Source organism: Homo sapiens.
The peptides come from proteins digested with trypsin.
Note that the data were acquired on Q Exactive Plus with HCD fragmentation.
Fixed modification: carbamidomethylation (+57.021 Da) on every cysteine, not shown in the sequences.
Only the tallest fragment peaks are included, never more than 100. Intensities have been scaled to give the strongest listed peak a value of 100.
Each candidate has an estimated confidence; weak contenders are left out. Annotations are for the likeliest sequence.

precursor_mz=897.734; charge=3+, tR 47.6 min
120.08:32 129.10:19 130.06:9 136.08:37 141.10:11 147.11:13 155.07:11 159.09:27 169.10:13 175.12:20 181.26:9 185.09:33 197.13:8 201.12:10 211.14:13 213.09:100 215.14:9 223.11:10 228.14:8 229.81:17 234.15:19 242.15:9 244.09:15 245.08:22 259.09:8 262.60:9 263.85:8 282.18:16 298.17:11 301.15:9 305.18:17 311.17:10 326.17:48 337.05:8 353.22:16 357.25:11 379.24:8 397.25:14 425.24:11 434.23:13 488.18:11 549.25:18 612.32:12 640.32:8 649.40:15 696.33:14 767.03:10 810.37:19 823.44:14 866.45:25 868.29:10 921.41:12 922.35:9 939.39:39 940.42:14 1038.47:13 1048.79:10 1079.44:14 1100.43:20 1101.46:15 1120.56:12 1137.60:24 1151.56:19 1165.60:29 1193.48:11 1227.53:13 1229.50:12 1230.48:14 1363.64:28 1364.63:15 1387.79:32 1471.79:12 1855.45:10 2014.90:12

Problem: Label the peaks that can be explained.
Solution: y1 +K (147.11) | y2 +S (234.15) | y3 +A (305.18) | y4 +E (434.23) | y5 +D (549.25) | y6 +F (696.33) | y7 +N (810.37) | y8 +E (939.39) | y9 +V (1038.47) | y10 +L (1151.56) | y12 +PD (1363.64) | b2 +AP (169.10) | b3 +L (282.18) | b4 +A (353.22) | b7 +TGE (640.32) | b11 (1100.43) | b12 +E (1229.50) | y1-H2O (129.10) | y8-H2O (921.41) | a2 (141.10) | internal EVP (326.17) | internal VPDL (425.24) | immonium F (120.08)

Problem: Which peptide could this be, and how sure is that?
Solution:
1) APLATGEDDDDEVPDLVENFDEASK - 99%

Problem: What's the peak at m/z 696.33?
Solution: The identity of the m/z 696.33 peak is y6: the last 6 residues (FDEASK), charge 1+.

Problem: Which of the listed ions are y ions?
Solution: y1, y2, y3, y4, y5, y6, y7, y8, y9, y10 and y12.